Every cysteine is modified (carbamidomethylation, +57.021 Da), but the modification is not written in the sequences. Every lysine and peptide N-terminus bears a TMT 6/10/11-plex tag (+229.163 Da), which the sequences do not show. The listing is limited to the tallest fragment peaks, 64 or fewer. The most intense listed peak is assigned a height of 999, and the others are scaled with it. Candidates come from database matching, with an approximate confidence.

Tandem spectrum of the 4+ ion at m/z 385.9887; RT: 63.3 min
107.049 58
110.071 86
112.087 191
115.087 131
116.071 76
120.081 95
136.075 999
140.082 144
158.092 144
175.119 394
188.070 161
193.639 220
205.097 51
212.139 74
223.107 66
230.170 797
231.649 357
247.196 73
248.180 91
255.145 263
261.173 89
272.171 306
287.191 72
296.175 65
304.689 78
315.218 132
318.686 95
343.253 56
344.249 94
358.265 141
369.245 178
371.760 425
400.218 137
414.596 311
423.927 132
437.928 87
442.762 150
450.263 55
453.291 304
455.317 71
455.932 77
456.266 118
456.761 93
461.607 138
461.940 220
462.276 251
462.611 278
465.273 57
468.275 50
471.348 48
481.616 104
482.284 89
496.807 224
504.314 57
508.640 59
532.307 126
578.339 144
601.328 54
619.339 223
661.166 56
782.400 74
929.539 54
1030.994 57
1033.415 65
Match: RYSYLKPR [99%]
Modifications: only the fixed ones; Mass error: -2.2 ppm; Bonds covered: 7 of 7; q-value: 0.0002; Source protein: ATP synthase F(0) complex subunit e, mitochondrial (Atp5me, Q06185); Taxon: Mus musculus; Order taken from the database: none
Peak assignments:
112.087  R-NH3 immonium
136.075  Y immonium
158.092  y1-NH3
175.119  y1
193.639  b1^2
230.170  intact tag
255.145  y2-NH3
272.171  y2
315.218  y3^2
318.686  b3^2
371.760  y4^2
400.218  b4^2
423.927  b6^3
453.291  y5^2
455.317  internal KP
456.761  b5^2
471.348  internal LK
496.807  y6^2
532.307  b2-NH3
578.339  y7^2
619.339  b3-NH3
782.400  b4-NH3

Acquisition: The sample originates from Mus musculus. Sample conditions: material: primary lung fibroblasts; tmt channels: control, hypoosmotic, hyperosmotic, low temperature, high temperature (duplicates) mixed in one run. Enzymatic digestion was performed using trypsin. How were the spectra acquired? On Q Exactive, using HCD.